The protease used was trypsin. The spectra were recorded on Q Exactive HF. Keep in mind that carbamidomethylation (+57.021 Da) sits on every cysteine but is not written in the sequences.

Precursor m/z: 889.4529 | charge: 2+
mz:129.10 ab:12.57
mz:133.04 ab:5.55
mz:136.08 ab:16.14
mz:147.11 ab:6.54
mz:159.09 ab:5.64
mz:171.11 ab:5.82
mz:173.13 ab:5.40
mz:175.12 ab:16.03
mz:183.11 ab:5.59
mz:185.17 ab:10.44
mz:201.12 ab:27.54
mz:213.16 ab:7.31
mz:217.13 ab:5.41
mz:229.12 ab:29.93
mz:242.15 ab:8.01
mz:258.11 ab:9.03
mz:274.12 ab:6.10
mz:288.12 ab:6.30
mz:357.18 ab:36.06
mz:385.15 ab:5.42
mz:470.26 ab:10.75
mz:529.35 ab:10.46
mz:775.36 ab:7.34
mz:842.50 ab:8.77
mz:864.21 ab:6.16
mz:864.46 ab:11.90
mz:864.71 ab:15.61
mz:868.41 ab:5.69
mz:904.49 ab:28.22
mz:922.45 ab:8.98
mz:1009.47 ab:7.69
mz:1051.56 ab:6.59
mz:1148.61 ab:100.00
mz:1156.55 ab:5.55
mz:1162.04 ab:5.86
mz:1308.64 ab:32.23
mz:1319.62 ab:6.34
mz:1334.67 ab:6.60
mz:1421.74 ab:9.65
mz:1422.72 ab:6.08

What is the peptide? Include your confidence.
VEQLCPFPYDLIQR
How sure: 0.99
Next best: none

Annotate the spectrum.
133.04  immonium C(cam)
136.08  immonium Y
175.12  y1+
201.12  a2+
229.12  b2+
242.15  int QL
258.11  int EQ
274.12  int LC
357.18  b3+
470.26  b4+
529.35  y4+
904.49  y7+
1051.56  y8+
1148.61  y9+
1308.64  y10+
1421.74  y11+

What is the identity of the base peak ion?
m/z 1148.61 is assigned as y9+, that is, the last 9 residues (PFPYDLIQR), charge 1+.

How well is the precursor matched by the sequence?
The calculated value is m/z 889.4507, and the resulting error is +2.4 ppm.